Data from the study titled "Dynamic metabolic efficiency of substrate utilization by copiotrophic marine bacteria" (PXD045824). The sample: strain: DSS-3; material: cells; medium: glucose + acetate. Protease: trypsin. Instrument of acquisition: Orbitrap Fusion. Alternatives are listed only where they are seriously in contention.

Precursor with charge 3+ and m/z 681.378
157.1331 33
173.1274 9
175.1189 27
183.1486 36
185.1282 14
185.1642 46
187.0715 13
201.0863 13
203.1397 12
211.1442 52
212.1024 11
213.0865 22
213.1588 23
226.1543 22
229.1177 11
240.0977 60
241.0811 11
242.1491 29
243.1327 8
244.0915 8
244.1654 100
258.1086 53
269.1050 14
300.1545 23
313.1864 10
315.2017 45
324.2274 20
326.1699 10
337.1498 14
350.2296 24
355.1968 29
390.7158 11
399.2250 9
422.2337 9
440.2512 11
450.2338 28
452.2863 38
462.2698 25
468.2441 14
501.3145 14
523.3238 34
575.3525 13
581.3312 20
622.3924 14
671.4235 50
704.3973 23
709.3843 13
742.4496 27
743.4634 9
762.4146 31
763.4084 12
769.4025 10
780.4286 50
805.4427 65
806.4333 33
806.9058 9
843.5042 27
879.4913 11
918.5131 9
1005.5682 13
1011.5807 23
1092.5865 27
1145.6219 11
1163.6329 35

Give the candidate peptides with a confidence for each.
EQPLLQAVASSLTELFAPK [confident]

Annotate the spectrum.
y2+ +PK 244.1654, y3+ +A 315.2017, y4+ +F 462.2698, y5+ +L 575.3525, y6+ +E 704.3973, y7+ +T 805.4427, y8+ +L 918.5131, y9+ +S 1005.5682, y10+ +S 1092.5865, y11+ +A 1163.6329, b2+ +EQ 258.1086, b4+ +PL 468.2441, b5+ +L 581.3312, b6+ +Q 709.3843, b7+ +A 780.4286, b8+ +V 879.4913, y2-H2O+ 226.1543, y11-H2O+ 1145.6219, b2-H2O+ 240.0977, b2-NH3+ 241.0811, b3-H2O+ 337.1498, b4-H2O+ 450.2338, b7-H2O+ 762.4146, b7-NH3+ 763.4084, a4+ 440.2512, PL-CO internal 183.1486, PL internal 211.1442, LQ internal 242.1491, EL internal 243.1327, LQA internal 313.1864, PLL internal 324.2274, QPLL internal 452.2863, PLLQA internal 523.3238, PLLQAV internal 622.3924
Probable co-eluting peptide: VLADLEGANADQTAGINIVR, charge 3, m/z 680.69; its peaks: y1+ 175.1189, b2+ 213.1588, b4+ 399.2250, y4+ 501.3145, b8+ 769.4025, y8+ 843.5042